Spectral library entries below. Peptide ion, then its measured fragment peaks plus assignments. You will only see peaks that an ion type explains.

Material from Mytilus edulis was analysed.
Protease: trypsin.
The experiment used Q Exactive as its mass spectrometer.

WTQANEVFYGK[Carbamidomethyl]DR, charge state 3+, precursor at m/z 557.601
120.080 , 72 [imm. F]
136.075 , 26 [imm. Y]
158.092 , 2 [y1-NH3]
159.091 , 54 [imm. W]
175.118 , 29 [y1]
186.087 , 8 [int(AN)]
200.102 , 3 [int(QA)]
212.102 , 2 [int(TQ-H2O)]
226.081 , 7 [int(NE-H2O)]
230.113 , 10 [int(TQ)]
244.092 , 16 [int(NE)]
260.138 , 5 [a2]
283.142 , 5 [int(FY-CO)]
288.133 , 7 [b2]
290.145 , 7 [y2]
297.117 , 9 [int(ANE-H2O)]
301.149 , 5 [int(K[Carbamidomethyl]D)]
311.135 , 2 [int(FY)]
315.128 , 10 [int(ANE)]
343.158 , 5 [int(NEV)]
348.177 , 9 [y5^2]
398.177 , 6 [b3-H2O]
399.165 , 7 [b3-NH3]
421.710 , 4 [y6^2]
443.185 , 3 [int(QANE)]
475.260 , 6 [y3]
515.255 , 5 [y4-NH3]
532.282 , 68 [y4]
584.242 , 3 [b5-NH3]
683.329 , 3 [y11-H2O^2]
695.346 , 83 [y5]
713.291 , 16 [b6-NH3]
730.310 , 5 [b6]
842.412 , 100 [y6]
941.480 , 25 [y7]
1070.528 , 9 [y8]
1184.564 , 14 [y9]
1255.604 , 11 [y10]
Estimated confidence: 0.90